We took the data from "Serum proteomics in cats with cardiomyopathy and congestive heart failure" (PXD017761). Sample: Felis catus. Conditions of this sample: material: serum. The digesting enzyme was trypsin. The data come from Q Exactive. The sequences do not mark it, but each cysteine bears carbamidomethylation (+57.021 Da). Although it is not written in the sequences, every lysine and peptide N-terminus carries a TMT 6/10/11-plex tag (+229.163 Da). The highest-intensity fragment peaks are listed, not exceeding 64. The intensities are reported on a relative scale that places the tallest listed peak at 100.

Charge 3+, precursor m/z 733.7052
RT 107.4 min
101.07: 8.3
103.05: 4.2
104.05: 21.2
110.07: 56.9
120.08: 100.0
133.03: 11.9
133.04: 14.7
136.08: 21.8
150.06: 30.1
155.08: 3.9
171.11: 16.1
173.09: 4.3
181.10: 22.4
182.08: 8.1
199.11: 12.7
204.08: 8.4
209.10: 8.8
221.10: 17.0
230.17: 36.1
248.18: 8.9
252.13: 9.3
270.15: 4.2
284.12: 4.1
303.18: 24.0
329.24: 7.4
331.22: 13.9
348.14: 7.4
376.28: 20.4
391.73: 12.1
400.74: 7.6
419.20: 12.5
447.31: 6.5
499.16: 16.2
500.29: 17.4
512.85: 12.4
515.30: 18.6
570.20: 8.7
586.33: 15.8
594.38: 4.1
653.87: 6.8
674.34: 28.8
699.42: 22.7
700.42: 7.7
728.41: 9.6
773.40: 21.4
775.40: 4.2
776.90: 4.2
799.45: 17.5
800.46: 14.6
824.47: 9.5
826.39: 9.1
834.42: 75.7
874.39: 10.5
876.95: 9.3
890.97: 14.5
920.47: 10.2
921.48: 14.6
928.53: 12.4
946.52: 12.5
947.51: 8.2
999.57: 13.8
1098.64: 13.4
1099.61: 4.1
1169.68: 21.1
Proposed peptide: VADALTQAVAHMDDLPTAM, 0.99
Monoisotopic mass: 2198.0914 Da
Specificity: one end was not made by the enzyme
Residues whose order the peaks leave open: A2-D3, M12-D13, P16-T17
Labelled peaks: 101.07 Q immonium | 104.05 M immonium | 110.07 H immonium | 150.06 y1+ | 221.10 y2+ | 230.17 whole tag | 252.13 int. PTA-H2O | 270.15 int. PTA | 329.24 b1+ | 419.20 y4+ | 499.16 int. HMDD | 515.30 b3+ | 586.33 b4+ | 653.87 b11++ | 699.42 b5+ | 776.90 b13++ | 800.46 b6+ | 834.42 b14++ | 890.97 b15++ | 928.53 b7+ | 999.57 b8+ | 1098.64 b9+ | 1169.68 b10+